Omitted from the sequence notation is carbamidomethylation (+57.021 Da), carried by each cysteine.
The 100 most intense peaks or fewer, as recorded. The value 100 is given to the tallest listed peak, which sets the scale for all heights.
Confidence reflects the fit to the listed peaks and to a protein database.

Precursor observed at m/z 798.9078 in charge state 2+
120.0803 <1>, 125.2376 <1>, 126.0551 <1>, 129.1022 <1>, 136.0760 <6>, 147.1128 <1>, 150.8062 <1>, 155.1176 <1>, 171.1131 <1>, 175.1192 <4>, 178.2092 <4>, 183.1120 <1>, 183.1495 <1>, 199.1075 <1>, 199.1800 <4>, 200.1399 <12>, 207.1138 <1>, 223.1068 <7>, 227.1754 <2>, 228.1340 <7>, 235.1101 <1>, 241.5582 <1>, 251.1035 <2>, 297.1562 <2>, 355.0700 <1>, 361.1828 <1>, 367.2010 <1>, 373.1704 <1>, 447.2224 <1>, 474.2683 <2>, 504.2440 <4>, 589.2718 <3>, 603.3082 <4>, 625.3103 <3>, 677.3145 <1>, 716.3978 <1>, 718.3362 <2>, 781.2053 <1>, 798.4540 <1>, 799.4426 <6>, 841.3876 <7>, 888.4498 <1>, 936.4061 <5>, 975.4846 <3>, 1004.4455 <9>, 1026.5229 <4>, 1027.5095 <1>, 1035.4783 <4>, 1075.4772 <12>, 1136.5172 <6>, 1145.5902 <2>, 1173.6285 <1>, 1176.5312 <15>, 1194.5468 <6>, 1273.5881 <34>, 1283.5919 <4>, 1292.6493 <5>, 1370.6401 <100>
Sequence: ILPPTAYSEYWTR 99%
Molecular formula: C76H109N17O21 | Mass error: +1.7 ppm | Bond coverage: 8 of 12 | Residues the ladder does not order: S8-E9, Y10-T12
Ion assignments: {"136.0760": "immonium Y", "171.1131": "int. PT-28", "175.1192": "y1", "199.1075": "int. PT", "199.1800": "a2", "207.1138": "int. AY-28", "223.1068": "int. YS-28", "227.1754": "b2", "235.1101": "int. AY", "251.1035": "int. YS", "367.2010": "int. PPTA", "625.3103": "y4", "677.3145": "y11-17^2+", "841.3876": "y6", "1004.4455": "y7", "1075.4772": "y8", "1176.5312": "y9", "1273.5881": "y10", "1370.6401": "y11"}

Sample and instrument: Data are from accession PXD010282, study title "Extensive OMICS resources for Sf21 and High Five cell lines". Species in the dataset: Spodoptera frugiperda and Trichoplusia ni. Experimental condition: strain: High Five; material: cells; extract: tryptic peptides, high pH reversed-phase prefractionated; method: MaxQuant Andromeda peak list, HCD FTMS. Proteins were subjected to digestion with trypsin. Where isotope peaks gave a fragment's charge, it was converted to its singly charged m/z.